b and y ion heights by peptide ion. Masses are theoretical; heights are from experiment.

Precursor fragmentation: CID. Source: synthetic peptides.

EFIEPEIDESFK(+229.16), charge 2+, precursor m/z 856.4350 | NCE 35
1193.625 100% "y8"
597.316 60% "y8^2+"
376.276 34% "y1"
610.376 18% "y3"
739.419 15% "y4"
1322.668 13% "y9"
967.530 12% "y6"
519.245 11% "b4"
523.344 10% "y2"
661.838 8% "y9^2+"
1336.594 8% "b11"
718.380 7% "y10^2+"
745.340 6% "b6"
390.202 5% "b3"
1096.572 5% "y7"
277.118 3% "b2"
791.914 3% "y11^2+"
973.451 3% "b8"
1102.494 3% "b9"
1189.526 2% "b10"
616.298 1% "b5"

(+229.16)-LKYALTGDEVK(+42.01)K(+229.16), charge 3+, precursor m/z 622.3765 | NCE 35
546.381 100% "y2"
745.427 70% "b11^2+"
376.276 63% "y1"
660.374 40% "b10^2+"
610.840 27% "b9^2+"
645.450 27% "y3"
818.534 13% "b5"
524.298 11% "y7^2+"
323.228 10% "y3^2+"
488.805 8% "b7^2+"
946.541 8% "y6"
273.694 7% "y2^2+"
774.492 7% "y4"
919.581 7% "b6"
705.450 6% "b4"
889.519 6% "y5"
460.294 5% "b6^2+"
473.774 5% "y6^2+"
387.750 4% "y4^2+"
471.349 4% "b2"
580.840 4% "y8^2+"
616.358 4% "y9^2+"
409.771 3% "b5^2+"
445.263 3% "y5^2+"
634.413 3% "b3"
976.603 3% "b7"
1047.588 3% "y7"
1091.630 3% "b8"
1220.672 3% "b9"
697.890 2% "y10^2+"
1319.741 2% "b10"
353.228 1% "b4^2+"

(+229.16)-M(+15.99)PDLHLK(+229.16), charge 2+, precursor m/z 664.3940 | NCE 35
739.503 100% "y4"
951.582 85% "y6"
952.512 59% "b6"
589.285 45% "b3"
376.276 41% "y1"
377.206 38% "b1"
489.360 28% "y2"
626.419 17% "y3"
839.428 14% "b5"
476.760 10% "b6^2+"
474.258 9% "b2"
702.369 7% "b4"
854.530 6% "y5"
370.255 2% "y4^2+"
427.768 2% "y5^2+"

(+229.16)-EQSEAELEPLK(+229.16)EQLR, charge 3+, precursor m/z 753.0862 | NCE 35
556.853 100% "y7^2+"
903.426 39% "b6"
1145.552 32% "b8"
1112.699 24% "y7"
777.956 20% "y11^2+"
703.346 18% "b4"
1042.070 18% "b14^2+"
921.498 17% "b12^2+"
985.528 14% "b13^2+"
1016.510 12% "b7"
774.383 11% "b5"
950.023 11% "y14^2+"
885.994 9% "y13^2+"
856.977 8% "b11^2+"
416.262 7% "y3"
487.271 7% "b2"
1015.646 7% "y6"
359.213 6% "b1"
842.478 6% "y12^2+"
545.304 4% "y4"
574.303 4% "b3"
902.562 4% "y5"
1241.741 4% "y8"
1242.605 3% "b9"
742.438 2% "y10^2+"
1354.826 2% "y9"
1355.689 2% "b10"

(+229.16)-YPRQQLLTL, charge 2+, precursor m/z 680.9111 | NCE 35
564.840 100% "b7^2+"
968.589 66% "y8"
615.364 57% "b8^2+"
508.298 45% "b6^2+"
393.234 30% "b1"
1128.673 17% "b7"
451.756 12% "b5^2+"
1015.589 11% "b6"
233.150 6% "y2"
387.727 6% "b4^2+"
646.387 6% "b3"
902.505 5% "b5"
774.446 2% "b4"
490.286 1% "b2"
871.536 1% "y7"
1229.720 1% "b8"